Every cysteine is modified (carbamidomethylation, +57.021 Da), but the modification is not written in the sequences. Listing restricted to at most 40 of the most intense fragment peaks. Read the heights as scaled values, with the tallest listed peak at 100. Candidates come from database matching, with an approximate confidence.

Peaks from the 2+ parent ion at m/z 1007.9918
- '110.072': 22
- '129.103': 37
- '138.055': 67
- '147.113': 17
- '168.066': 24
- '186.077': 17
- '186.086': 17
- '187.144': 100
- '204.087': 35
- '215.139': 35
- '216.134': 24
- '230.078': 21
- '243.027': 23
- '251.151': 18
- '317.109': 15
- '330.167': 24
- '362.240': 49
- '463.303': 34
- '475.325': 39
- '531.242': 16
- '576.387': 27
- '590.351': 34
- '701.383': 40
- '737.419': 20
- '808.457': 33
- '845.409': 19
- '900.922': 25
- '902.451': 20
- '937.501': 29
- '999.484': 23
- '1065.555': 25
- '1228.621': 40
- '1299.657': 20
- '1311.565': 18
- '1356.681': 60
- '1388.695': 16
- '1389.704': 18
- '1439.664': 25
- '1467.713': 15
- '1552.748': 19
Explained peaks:
mz,ion
187.144,a2
1356.681,y12
362.240,y3
1228.621,y10
475.325,y4
129.103,y1-18
215.139,b2
590.351,y5
808.457,y7
937.501,y8
900.922,y16(2+)
1065.555,y9
216.134,SK internal
330.167,b3
999.484,precursor-17(2+)
230.078,DN internal
737.419,y6
1299.657,y11
186.086,QG internal
147.113,y1
531.242,b5
317.109,DNS internal
1467.713,y13-17
Top candidate: TIDNSQGAYQEAFDISKK - very high, 99%
Mods: none; Elemental formula: C87H135N23O32; Precursor mass error: +2.3 ppm; Share of listed intensity explained: 62%; Bonds covered: 14 of 17; Protein match: 14-3-3 protein theta (YWHAQ, P27348); Precursor neutral mass: 2013.969 Da; Residues the ladder does not order: T1-I2, N4-S5, S16-K17

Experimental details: Source organism: Homo sapiens. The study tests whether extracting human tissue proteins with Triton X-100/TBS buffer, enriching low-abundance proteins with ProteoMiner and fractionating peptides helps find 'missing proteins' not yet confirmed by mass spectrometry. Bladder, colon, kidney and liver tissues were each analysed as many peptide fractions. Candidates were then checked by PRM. Conditions of this sample: material: bladder tissue; method: LC-MS/MS, Q Exactive HF. Tandem mass spectra were obtained by HCD.